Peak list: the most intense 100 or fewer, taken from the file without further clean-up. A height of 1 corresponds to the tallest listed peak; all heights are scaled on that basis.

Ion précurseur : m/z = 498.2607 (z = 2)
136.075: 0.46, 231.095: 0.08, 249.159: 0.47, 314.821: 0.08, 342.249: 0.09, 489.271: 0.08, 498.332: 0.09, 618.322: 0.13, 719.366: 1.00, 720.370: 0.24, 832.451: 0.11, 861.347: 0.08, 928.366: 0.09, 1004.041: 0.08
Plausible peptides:
1. YITEINSR (confidence 99%)
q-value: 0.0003
Protein's organism: Eubacterium maltosivorans
Stretches of unproven order: I5-R8
Peak labels:
489.271 → y4
618.322 → y5 +E
719.366 → y6 +T
832.451 → y7 +I
249.159 → a2
136.075 → Y immonium
720.370 → y6 isotope

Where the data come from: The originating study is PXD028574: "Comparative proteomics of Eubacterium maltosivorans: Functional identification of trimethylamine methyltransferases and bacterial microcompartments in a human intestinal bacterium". The sample analysed here came from Eubacterium maltosivorans. Sample conditions: material: cells; medium: basal medium with 2.5 g/L peptone and 2.5 g/L yeast extract; treatment: carnitine; dose: 20 mM; time: late exponential phase. Enzymatic digestion was performed using trypsin. Fragmentation: HCD; instrument: Orbitrap Exploris 480.